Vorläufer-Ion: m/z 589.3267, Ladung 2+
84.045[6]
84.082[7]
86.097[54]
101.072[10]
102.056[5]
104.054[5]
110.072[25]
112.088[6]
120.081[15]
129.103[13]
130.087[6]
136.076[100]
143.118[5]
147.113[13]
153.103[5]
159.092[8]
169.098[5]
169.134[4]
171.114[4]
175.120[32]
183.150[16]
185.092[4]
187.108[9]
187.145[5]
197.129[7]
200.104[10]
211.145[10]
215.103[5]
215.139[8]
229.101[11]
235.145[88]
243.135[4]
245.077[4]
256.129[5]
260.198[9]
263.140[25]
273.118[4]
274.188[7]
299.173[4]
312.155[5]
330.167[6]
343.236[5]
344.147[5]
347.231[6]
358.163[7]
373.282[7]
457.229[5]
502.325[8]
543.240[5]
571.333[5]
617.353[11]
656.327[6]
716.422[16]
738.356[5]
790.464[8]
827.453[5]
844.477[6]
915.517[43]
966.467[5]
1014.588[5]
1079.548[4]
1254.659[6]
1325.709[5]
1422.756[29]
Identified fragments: y1 147.113, y2 260.198, y3 373.282, y4 502.325, y5 617.353, y6 716.422, y7 844.477, y8 915.517, y9 1014.588, b2 263.140, y1-H2O 129.103, y1-NH3 130.087, y7-NH3 827.453, a2 235.145, VA-CO internal 143.118, VA internal 171.114, VD-CO internal 187.108, AQ internal 200.104, VD internal 215.103, EL-CO internal 215.139, EL internal 243.135, DE internal 245.077, VAQ internal 299.173, VDE internal 344.147, DEL internal 358.163, VDEL internal 457.229, Imm-E-H2O 84.045, Imm-K-NH3 84.082, Imm-L/I 86.097, Imm-Q 101.072, Imm-E 102.056, Imm-Y 136.076
Suggested sequence: YVAQVDELLK (confidence 0.99)
Modifications: none
Molecular formula: C54H88N12O17
Explained intensity: 65%
Bond coverage: 9 of 9
Protein match: Ribosome-recycling factor (frr, A0ABY3YX93)
Protein positions: 167-176
Protein's organism: Streptomyces rimosus

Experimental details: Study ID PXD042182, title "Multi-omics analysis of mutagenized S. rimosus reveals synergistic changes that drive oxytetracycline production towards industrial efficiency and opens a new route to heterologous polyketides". Taxonomy: Streptomyces rimosus subsp. rimosus. Sample details: material: cells. Protease: trypsin. The mass spectrometer used for acquisition was Q Exactive HF. Peaks come from MaxQuant's processed lists, in which most multiply charged fragments are given as 1+.